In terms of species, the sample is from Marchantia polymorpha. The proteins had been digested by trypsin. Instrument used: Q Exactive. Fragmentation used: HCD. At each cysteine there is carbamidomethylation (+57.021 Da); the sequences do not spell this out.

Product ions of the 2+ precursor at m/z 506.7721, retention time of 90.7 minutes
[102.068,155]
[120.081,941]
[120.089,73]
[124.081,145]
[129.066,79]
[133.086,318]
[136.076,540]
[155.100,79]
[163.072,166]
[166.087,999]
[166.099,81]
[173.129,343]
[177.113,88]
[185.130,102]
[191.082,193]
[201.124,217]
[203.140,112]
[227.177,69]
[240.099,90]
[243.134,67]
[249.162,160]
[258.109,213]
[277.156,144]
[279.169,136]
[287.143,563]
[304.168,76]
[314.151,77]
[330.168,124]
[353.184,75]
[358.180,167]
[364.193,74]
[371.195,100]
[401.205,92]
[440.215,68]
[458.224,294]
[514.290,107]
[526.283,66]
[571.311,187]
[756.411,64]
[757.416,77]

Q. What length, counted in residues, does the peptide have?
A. It has 8 residues.

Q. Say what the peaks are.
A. 166.087: y1 | 279.169: y2 | 201.124: b2 | 330.168: b3 | 458.224: b4 | 571.311: b5 | 440.215: b4-H2O | 173.129: a2 | 240.099: internal-EQ-H2O | 243.134: internal-LE | 249.162: internal-IY-CO | 258.109: internal-EQ | 277.156: internal-IY | 353.184: internal-LEQ-H2O | 371.195: internal-LEQ | 120.081: imm. F | 136.076: imm. Y

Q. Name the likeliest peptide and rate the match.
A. SLEQIYLF - 0.99

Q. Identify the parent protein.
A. Small ribosomal subunit protein uS5 (AXG93_1390s1030, A0A176W7S6), residues 66 to 73; number of other genes with the same peptide: 2.

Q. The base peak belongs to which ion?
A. The ion y1 gives the peak at m/z 166.087; it corresponds to the last residue (F), charge 1+.